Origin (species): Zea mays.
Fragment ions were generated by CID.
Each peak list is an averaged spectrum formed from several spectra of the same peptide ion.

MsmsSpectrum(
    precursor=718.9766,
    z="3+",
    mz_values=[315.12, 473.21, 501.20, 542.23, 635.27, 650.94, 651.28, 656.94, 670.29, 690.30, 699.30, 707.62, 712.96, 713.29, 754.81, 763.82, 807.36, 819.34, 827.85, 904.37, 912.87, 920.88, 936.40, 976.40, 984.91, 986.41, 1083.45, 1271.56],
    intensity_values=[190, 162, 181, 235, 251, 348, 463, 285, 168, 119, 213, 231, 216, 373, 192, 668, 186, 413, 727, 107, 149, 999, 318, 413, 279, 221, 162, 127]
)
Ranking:
#1 GEQWQEQWFEHYDSTGK [almost certain]
Chemical formula: C97H127N25O32; Calculated mass: 2153.9079 Da; Intensity explained: 75%; Backbone bonds with an ion: 10 of 16; Residues whose order the peaks leave open: G1-E2, Y12-K17
Matched peaks: 315.12 (b3), 473.21 (a4), 501.20 (b4), 542.23 (y9^2+), 635.27 (y10^2+), 656.94 (y15^3+), 670.29 (y6), 690.30 (y11-18^2+), 699.30 (y11^2+), 712.96 (precursor-18^3+), 713.29 (precursor-17^3+), 754.81 (y12-18^2+), 763.82 (y12^2+), 807.36 (y7), 819.34 (y13-17^2+), 827.85 (y13^2+), 920.88 (y14^2+), 936.40 (y8), 984.91 (y15^2+), 1083.45 (y9)